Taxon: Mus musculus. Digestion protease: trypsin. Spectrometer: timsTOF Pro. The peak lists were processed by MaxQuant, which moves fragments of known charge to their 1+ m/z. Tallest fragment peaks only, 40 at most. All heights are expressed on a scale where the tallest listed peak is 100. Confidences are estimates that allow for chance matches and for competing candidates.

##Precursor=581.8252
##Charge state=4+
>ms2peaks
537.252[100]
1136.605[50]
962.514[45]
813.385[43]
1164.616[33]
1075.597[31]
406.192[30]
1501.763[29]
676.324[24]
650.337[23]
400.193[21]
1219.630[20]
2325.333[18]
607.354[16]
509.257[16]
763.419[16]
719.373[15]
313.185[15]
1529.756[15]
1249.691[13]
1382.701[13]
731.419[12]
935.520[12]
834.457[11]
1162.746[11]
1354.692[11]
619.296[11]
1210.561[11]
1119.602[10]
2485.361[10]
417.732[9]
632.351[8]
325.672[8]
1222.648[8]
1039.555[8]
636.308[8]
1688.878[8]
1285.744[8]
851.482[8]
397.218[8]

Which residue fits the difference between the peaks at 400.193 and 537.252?
The interval measures 137.059 and matches histidine (H), residue mass 137.059.

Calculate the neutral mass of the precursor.
Result 2323.272 Da; calc: (m/z − 1.00728) × 4.

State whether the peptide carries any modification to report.
Yes. To be listed: deamidation on N18.

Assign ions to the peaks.
- y4, 406.192
- y6, 619.296
- y7, 676.324
- y8, 813.385
- y10, 1039.555
- y11, 1136.605
- y12, 1249.691
- b3, 400.193
- b4, 537.252
- b5, 650.337
- b5^2+, 325.672
- b6, 763.419
- b7, 834.457
- b7^2+, 417.732
- b8, 962.514
- b9, 1075.597
- b11, 1285.744
- b16^3+, 607.354
- a4, 509.257
- internal LAQ, 313.185
- internal PLLHGN, 632.351

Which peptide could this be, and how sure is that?
RDQHILAQLLPLLHGNVN[Deamidated]GSK (0.90)

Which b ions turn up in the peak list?
b3, b4, b5, b6, b7, b8, b9, b11 and b16.

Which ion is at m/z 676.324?
The ion y7 gives the peak at m/z 676.324; it corresponds to the last 7 residues (GNVNGSK), charge 1+.